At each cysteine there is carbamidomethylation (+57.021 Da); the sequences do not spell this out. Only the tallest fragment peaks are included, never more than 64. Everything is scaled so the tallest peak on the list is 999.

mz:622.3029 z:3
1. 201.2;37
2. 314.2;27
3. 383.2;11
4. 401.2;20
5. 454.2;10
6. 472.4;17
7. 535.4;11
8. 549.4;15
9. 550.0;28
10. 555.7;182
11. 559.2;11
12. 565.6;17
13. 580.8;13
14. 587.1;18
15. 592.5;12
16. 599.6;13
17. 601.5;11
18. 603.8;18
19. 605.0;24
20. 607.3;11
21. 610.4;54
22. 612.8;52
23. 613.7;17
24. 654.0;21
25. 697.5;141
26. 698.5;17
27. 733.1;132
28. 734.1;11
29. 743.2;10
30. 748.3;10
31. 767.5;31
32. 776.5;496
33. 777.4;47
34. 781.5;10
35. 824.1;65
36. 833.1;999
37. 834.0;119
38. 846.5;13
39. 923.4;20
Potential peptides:
- SLLSASEYESAVEQSKH	90%
Mods: none
Precursor mass error: +1.0 ppm
Matched intensity: 78%
Cleavages seen: 5 of 16
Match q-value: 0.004
Protein: Glycine cleavage system H protein (KP509_01G108100, A0A8T2VPK7)
Stretches of unproven order: S1-L2, E7-H17
Annotation: {"201.2": "b2", "314.2": "b3", "401.2": "b4", "555.7": "y15^3", "654.0": "y11^2", "697.5": "y12^2", "733.1": "y13^2", "767.5": "y14-H2O^2", "776.5": "y14^2", "824.1": "y15-H2O^2", "833.1": "y15^2"}

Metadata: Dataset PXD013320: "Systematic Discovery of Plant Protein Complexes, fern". The sample derives from Ceratopteris richardii. Experimental condition: run type: fraction series; material: frond extract; extract: native extract, size exclusion chromatography. Proteolysis was carried out with trypsin. Spectrometer: Orbitrap Fusion. Expect fragment mass errors of up to 0.5 m/z.